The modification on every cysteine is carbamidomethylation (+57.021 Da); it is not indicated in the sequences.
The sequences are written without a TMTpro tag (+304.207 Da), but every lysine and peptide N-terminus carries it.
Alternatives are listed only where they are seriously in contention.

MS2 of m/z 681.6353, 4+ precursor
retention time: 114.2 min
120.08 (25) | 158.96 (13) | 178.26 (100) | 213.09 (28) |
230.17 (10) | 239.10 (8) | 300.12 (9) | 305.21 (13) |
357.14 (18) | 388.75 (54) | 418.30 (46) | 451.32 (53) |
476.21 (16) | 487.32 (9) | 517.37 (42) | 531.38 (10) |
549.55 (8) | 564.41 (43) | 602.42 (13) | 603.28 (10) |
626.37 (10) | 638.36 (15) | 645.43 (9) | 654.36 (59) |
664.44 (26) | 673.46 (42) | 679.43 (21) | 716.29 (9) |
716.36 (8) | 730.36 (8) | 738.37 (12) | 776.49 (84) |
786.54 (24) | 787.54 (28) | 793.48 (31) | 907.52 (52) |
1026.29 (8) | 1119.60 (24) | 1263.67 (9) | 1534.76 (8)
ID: IVFENPDPSDGFVLIPDLK
Posterior probability: 99%
Modifications: only the fixed ones; Molecular formula: C115[13C]14H201N23[15N]4O36; Precursor mass error: +1.6 ppm; Share of listed intensity explained: 57%; Backbone bonds with an ion: 10 of 18; Protein's organism: Mus musculus; Residues whose order the peaks leave open: P6-D7, P8-I15
Labelled peaks: y1+ (451.32); y2+ (564.41); y3+ (679.43); y4+ (776.49); y4++ (388.75); b1+ (418.30); b2+ (517.37); b3+ (664.44); b4+ (793.48); b5+ (907.52); b7+ (1119.60); int PD (213.09); int DPS (300.12); int PSDG (357.14); int PSDGFV (603.28); F immonium (120.08); tag ion (305.21)

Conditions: This one is from Mus musculus. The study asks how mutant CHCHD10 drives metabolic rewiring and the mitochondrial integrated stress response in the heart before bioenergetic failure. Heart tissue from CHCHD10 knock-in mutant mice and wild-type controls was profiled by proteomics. Sample details: material: heart. Protease: trypsin. Fragmentation by HCD; spectra measured on Orbitrap Fusion Lumos.